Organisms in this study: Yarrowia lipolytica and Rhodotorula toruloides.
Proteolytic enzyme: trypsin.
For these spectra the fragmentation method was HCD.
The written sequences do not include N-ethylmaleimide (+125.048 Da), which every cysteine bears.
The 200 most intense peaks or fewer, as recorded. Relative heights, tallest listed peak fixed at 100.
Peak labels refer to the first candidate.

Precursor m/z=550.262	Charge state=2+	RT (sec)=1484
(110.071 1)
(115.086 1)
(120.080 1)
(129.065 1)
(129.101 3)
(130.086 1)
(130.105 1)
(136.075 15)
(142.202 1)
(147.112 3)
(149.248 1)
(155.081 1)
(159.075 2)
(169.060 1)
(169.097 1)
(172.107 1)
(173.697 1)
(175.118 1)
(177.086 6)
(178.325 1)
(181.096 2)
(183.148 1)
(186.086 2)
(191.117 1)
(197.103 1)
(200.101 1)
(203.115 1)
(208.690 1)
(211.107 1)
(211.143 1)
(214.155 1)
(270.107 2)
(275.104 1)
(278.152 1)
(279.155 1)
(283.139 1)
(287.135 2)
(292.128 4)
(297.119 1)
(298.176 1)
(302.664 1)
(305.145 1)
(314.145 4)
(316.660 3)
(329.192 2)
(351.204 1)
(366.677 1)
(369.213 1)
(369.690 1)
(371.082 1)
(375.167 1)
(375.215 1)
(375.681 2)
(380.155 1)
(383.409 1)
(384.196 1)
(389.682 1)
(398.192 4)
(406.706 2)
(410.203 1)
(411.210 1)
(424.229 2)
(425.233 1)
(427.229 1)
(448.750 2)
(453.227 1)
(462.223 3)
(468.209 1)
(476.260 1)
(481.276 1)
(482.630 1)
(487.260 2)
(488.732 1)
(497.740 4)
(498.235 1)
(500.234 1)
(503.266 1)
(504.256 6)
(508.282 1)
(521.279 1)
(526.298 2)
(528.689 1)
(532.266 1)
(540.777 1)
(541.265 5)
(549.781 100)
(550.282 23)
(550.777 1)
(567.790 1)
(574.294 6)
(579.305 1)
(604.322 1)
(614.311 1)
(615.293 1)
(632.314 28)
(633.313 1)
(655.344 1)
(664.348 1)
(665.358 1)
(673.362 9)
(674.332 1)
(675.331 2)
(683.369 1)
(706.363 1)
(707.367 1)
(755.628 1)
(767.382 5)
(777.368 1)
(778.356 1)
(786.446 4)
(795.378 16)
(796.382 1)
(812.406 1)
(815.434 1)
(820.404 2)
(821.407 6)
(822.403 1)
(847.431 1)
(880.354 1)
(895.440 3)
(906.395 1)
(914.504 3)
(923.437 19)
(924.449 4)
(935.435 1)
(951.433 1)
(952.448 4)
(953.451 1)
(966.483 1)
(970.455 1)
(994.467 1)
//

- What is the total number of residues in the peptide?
  Length: 9 residues.

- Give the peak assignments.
  177.086 [y2+] | 305.145 [y3+] | 468.209 [y4+] | 375.215 [b3+] | 504.256 [b4+] | 632.314 [b5+] | 316.660 [b5++] | 795.378 [b6+] | 398.192 [b6++] | 923.437 [b7+] | 462.223 [b7++] | 994.467 [b8+] | 497.740 [b8++] | 159.075 [y2-H2O+] | 287.135 [y3-H2O+] | 615.293 [b5-NH3+] | 777.368 [b6-H2O+] | 778.356 [b6-NH3+] | 389.682 [b6-NH3++] | 488.732 [b8-H2O++] | 476.260 [a4+] | 604.322 [a5+] | 767.382 [a6+] | 895.440 [a7+] | 966.483 [a8+] | 172.107 [internal QA-CO] | 200.101 [internal QA] | 292.128 [internal QY] | 120.080 [Imm-F] | 136.075 [Imm-Y] | 633.313 [b5+ isotope] | 796.382 [b6+ isotope]

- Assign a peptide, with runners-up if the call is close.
  RFAEQYQAS (confident, 99%)

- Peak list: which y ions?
  y2, y3 and y4.

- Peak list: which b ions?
  b3, b4, b5, b6, b7 and b8.